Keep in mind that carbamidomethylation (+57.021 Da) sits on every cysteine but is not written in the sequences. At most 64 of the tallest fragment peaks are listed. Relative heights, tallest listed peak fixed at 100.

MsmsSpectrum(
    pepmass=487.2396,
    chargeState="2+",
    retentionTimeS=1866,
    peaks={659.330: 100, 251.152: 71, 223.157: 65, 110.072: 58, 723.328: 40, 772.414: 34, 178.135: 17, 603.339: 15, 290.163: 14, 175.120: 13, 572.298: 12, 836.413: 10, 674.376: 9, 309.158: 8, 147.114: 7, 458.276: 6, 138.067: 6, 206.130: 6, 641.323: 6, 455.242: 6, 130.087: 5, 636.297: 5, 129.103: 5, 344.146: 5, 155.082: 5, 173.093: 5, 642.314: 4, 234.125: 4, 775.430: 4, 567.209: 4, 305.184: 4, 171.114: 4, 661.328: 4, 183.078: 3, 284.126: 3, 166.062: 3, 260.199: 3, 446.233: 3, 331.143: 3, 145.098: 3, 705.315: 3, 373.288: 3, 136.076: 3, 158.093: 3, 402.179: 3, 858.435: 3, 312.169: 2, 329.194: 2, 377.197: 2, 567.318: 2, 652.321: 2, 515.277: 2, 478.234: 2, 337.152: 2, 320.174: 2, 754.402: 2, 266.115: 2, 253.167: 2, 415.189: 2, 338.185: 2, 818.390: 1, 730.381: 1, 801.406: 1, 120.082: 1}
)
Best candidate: HLSGWAM(ox)R (99%)
Mods: oxidation on M7; Formula: C42H64N14O11S; Precursor mass error: +4.8 ppm; Matched intensity: 70%; Bond coverage: 5 of 7; From protein: Chorion-specific transcription factor GCMb (GCM2, O75603); Protein positions: 60-67; Taxon: Homo sapiens; Order taken from the database: G4-A6
Annotated peaks: 110.072 -> immonium H, 158.093 -> y1-NH3, 175.120 -> y1, 223.157 -> a2, 251.152 -> b2, 320.174 -> b3-H2O, 329.194 -> y3-CH4SO, 331.143 -> internal SGW, 338.185 -> b3, 377.197 -> b4-H2O, 402.179 -> internal SGWA, 455.242 -> parent-CH4SO 2+, 478.234 -> parent-H2O 2+, 515.277 -> y4-CH4SO, 572.298 -> y5-CH4SO, 636.297 -> y5, 652.321 -> b6, 659.330 -> y6-CH4SO, 705.315 -> y6-H2O, 723.328 -> y6, 772.414 -> y7-CH4SO, 836.413 -> y7

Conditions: The origin of the sample is Homo sapiens. Protein cleavage by trypsin. The technique used to fragment the peptides was HCD.